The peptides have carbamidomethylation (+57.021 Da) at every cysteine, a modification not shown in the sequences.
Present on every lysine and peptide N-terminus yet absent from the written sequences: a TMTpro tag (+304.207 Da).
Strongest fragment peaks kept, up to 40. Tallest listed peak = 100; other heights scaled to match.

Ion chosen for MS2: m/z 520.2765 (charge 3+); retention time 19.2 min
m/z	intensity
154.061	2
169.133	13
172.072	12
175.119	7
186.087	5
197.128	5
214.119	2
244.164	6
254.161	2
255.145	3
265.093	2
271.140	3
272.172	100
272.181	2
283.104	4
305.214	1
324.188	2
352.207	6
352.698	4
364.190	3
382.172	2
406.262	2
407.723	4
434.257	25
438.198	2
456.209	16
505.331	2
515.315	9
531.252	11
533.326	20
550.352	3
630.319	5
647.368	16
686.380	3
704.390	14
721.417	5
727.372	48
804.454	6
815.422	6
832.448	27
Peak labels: internal PV-CO = 169.133 | internal NG = 172.072 | y1+ = 175.119 | internal GQ = 186.087 | internal PV = 197.128 | internal VN = 214.119 | y2-H2O+ = 254.161 | y2-NH3+ = 255.145 | internal VNG = 271.140 | y2+ = 272.172 | cleaved tag = 305.214 | y7++ = 364.190 | a1+ = 406.262 | b1+ = 434.257 | internal PVGSD = 456.209 | a2+ = 505.331 | b2-H2O+ = 515.315 | y5+ = 531.252 | b2+ = 533.326 | y6+ = 630.319 | b3+ = 647.368 | b4-H2O+ = 686.380 | b4+ = 704.390 | y7+ = 727.372 | a5+ = 804.454 | b5-NH3+ = 815.422 | b5+ = 832.448
Proposed sequence: EVNGQPVGSDPR
Reliability: 99%
Alternatives: none close
PTMs: only the fixed ones; Theoretical neutral mass: 1557.8072 Da; Precursor mass error: +0.3 ppm; Explained intensity: 90%; Bonds covered: 9 of 11; Protein match: MAGUK p55 subfamily member 2 (Mpp2, Q9WV34); Protein's organism: Mus musculus; Precursor neutral mass: 1557.808 Da

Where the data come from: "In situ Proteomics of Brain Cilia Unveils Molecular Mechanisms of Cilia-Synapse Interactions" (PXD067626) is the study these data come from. The sample was sourced from Mus musculus. Recorded for this sample: extract: streptavidin-enriched biotinylated proteins; fraction: fraction 2. enzyme=trypsin. Precursor fragmentation: HCD.